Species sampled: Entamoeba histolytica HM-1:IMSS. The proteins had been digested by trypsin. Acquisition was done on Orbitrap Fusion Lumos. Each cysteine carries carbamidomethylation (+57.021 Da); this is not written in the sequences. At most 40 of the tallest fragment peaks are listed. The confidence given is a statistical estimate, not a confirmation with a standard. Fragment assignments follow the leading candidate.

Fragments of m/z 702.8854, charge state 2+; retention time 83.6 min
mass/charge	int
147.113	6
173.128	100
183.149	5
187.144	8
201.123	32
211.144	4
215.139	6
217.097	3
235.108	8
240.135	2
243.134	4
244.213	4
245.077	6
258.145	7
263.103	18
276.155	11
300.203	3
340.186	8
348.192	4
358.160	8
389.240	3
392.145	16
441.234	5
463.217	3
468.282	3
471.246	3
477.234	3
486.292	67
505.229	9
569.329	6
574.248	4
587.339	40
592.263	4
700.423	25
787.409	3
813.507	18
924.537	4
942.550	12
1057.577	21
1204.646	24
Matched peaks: a2 (173.128), y4 (486.292), y5 (587.339), b2 (201.123), y6 (700.423), y10 (1204.646), y9 (1057.577), internal FD (263.103), y7 (813.507), internal FDE (392.145), y8 (942.550), y2 (276.155), internal IFDE (505.229), internal FD-CO (235.108), internal DEL (358.160), internal IT-CO (187.144), internal PIE (340.186), y2-H2O (258.145), y1 (147.113), y5-H2O (569.329), internal IT (215.139), internal DE (245.077), internal PI-CO (183.149), internal TPIE (441.234), b5 (592.263), internal EL (243.134), b3 (348.192), b5-H2O (574.248), y8-H2O (924.537), internal PI (211.144), b4 (463.217), y4-H2O (468.282), internal DELI (471.246), y3 (389.240)
Best hit: SIFDELITPIEK, probability 0.99
PTMs: none; Calculated mass: 1403.7548 Da; Error: +1.0 ppm; Intensity explained: 96%; Backbone bonds with an ion: 10 of 11; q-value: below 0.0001; From protein: Uncharacterized protein (EHI_197320, C4LVE8); Protein positions: 253-264; Observed mass: 1403.756 Da